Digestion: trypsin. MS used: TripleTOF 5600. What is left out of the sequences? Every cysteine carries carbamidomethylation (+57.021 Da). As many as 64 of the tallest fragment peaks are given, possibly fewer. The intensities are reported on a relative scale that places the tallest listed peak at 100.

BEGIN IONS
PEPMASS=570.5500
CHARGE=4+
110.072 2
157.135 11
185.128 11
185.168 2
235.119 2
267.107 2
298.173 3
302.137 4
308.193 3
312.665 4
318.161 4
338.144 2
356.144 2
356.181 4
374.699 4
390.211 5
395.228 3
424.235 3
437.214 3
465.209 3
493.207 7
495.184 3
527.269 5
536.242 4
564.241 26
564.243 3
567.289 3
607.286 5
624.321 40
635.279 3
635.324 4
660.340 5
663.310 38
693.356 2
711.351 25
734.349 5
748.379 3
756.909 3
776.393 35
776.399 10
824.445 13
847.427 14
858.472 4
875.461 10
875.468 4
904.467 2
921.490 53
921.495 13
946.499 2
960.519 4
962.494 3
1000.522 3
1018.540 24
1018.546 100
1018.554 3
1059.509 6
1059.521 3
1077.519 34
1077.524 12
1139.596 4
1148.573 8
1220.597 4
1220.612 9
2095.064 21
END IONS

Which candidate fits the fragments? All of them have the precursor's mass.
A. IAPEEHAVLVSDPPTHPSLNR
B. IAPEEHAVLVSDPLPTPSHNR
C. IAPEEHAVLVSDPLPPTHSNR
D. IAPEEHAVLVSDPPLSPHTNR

(D)
Matching b and y ions: 10 for A, 11 for B, 12 for C and 16 for D.

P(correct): 99%
Assignments: y(8) 921.49, y(5) 624.32, int(PEEHAV) 663.31, int(PEEHA) 564.24, y(6) 711.35, y(9) 1018.54, y(19) 2095.06, b(8) 847.43, y(7) 824.45, b(2) 185.13, a(2) 157.14, int(PEEH) 493.21, y(4) 527.27, y(12)++ 660.34, y(5)-NH3 607.29, y(3) 390.21, y(11) 1220.60, y(5)++ 312.67, b(9) 960.52, int(VSD) 302.14, y(6)++ 356.18, y(10)++ 567.29, y(9)-H2O 1000.52, int(PPLS) 395.23, int(EHAV) 437.21, y(8)-NH3 904.47, int(PEE) 356.14, int(EHA) 338.14, imm H 110.07